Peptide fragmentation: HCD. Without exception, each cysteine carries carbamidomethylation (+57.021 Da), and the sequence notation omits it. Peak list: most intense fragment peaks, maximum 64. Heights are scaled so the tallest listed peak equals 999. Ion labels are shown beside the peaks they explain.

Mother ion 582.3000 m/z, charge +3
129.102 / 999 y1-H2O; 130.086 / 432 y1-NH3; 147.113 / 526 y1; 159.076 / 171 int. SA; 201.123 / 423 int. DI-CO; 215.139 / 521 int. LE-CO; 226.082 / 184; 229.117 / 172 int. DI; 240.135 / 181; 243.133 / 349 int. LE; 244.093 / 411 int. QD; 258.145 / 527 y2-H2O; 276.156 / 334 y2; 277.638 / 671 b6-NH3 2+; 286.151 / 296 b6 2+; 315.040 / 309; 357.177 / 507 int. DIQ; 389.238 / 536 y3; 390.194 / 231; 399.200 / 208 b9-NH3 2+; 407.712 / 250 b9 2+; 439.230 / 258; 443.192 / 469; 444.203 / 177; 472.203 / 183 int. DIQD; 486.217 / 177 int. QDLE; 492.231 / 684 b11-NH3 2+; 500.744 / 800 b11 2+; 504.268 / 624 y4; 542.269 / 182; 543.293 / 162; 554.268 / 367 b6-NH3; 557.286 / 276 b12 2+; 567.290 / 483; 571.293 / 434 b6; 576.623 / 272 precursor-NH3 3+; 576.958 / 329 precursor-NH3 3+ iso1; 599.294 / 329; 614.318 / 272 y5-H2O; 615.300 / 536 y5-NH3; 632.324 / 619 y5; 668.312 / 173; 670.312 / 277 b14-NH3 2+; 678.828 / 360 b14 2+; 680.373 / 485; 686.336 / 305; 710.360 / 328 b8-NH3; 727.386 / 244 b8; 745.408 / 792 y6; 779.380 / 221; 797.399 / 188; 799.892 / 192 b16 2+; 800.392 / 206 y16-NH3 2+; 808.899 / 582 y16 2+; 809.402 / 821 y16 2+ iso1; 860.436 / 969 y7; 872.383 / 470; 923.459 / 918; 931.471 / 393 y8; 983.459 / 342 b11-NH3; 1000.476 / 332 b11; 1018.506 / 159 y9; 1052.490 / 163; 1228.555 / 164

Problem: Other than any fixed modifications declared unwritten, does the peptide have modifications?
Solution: None.

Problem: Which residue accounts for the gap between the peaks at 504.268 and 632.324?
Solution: The match is glutamine (Q): gap 128.056, residue mass 128.059.

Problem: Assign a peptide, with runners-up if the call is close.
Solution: KGGRGDVGSADIQDLEK [near certain]

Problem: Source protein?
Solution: Signal recognition particle receptor subunit beta (SRPRB, Q9Y5M8), residues 249 to 265.